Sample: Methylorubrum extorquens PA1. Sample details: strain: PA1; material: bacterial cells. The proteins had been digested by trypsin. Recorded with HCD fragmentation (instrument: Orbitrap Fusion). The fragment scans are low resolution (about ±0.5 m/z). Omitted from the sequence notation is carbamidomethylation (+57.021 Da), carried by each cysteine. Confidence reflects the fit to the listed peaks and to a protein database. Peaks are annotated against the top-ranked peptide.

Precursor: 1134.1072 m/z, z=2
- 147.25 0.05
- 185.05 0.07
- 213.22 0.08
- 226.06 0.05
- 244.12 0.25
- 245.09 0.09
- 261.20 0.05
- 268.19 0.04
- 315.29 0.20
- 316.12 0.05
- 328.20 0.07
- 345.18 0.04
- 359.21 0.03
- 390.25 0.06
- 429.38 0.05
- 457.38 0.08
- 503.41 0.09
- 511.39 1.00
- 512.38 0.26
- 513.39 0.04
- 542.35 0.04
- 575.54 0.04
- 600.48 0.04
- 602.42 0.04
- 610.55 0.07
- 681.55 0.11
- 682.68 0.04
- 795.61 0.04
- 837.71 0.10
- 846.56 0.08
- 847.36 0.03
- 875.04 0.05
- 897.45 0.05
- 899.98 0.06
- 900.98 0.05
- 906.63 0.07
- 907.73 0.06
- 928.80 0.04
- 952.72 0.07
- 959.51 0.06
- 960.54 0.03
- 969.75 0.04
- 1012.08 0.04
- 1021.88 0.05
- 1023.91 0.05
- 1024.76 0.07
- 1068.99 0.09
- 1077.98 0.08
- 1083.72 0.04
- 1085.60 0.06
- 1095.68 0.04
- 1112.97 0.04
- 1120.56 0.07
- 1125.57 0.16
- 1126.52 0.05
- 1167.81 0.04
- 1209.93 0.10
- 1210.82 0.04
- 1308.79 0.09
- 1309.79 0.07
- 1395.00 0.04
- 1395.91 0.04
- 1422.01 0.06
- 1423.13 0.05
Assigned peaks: y(1) 147.25 | b(2) 213.22 | y(2) 244.12 | y(3) 315.29 | b(3) 328.20 | a(4) 429.38 | b(4) 457.38 | y(11)-H2O++ 503.41 | y(5) 511.39 | y(5) 13C 512.38 | y(6) 610.55 | y(7) 681.55 | y(7) 13C 682.68 | y(9) 837.71 | b(7) 846.56 | y(10) 952.72 | b(8) 959.51 | b(8) 13C 960.54 | y(11) 1023.91 | y(21)-H2O++ 1068.99 | y(13) 1209.93 | y(13) 13C 1210.82 | y(14) 1308.79 | y(14) 13C 1309.79 | y(15) 1422.01 | y(15) 13C 1423.13
Proposed sequence: LVDEPYEIVDAADGVAVPVAPK (prob. 90%)
PTMs: none
Formula: C103H163N23O34
Theoretical neutral mass: 2266.1733 Da
Mass error: +11.7 ppm
Matched intensity: 62%
Residues the ladder does not order: L1-V2, P5-E7, D10-A11, G14-V15, P18-V19